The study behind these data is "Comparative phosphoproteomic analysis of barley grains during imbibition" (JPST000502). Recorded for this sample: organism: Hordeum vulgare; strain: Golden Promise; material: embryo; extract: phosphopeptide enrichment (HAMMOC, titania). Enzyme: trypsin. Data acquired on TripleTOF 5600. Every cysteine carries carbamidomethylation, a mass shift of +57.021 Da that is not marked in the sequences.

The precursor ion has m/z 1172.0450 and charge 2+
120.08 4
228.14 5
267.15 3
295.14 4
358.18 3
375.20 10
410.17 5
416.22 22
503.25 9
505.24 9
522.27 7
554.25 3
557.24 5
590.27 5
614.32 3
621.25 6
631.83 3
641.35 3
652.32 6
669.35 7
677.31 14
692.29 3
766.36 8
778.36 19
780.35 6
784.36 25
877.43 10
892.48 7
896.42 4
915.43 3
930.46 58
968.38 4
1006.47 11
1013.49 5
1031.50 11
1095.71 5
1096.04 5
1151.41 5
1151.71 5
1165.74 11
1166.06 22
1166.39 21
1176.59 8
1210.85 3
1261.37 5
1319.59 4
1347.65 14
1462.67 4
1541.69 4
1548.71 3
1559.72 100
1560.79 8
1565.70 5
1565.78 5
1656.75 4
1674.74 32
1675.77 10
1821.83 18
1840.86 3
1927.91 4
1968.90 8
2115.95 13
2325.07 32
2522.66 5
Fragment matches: 1559.72 is y16 | 1674.74 is y17 | 784.36 is b6 | 416.22 is y4 | 778.36 is y8 | 1821.83 is y18 | 677.31 is y7 | 1347.65 is y14 | 2115.95 is y20 | 1006.47 is y10 | 877.43 is y9 | 375.20 is b3 | 503.25 is y5 | 505.24 is b4-NH3 | 766.36 is b6-H2O | 1968.90 is y19 | 1176.59 is y12 | 522.27 is b4 | 652.32 is b5-NH3 | 780.35 is y16(2+) | 557.24 is FFFD internal | 590.27 is y6 | 1565.70 is b14 | 410.17 is FFD internal | 228.14 is b2 | 1319.59 is b12-H2O | 1656.75 is y17-H2O | 1541.69 is y16-H2O | 1462.67 is y15 | 120.08 is immonium F | 295.14 is FF internal | 358.18 is b3-NH3 | 1548.71 is b14-NH3 | 1840.86 is b17 | 267.15 is FF-CO internal
Likeliest peptide: QVFFFDPDGNGLEVTSSSPGDK [99%]
Modifications: none
Formula: C104H151N25O37
Calculated mass: 2342.0703 Da
Precursor error: +2.2 ppm
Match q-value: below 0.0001
Residues the ladder does not order: Q1-V2, G9-N10, G11-L12, P19-K22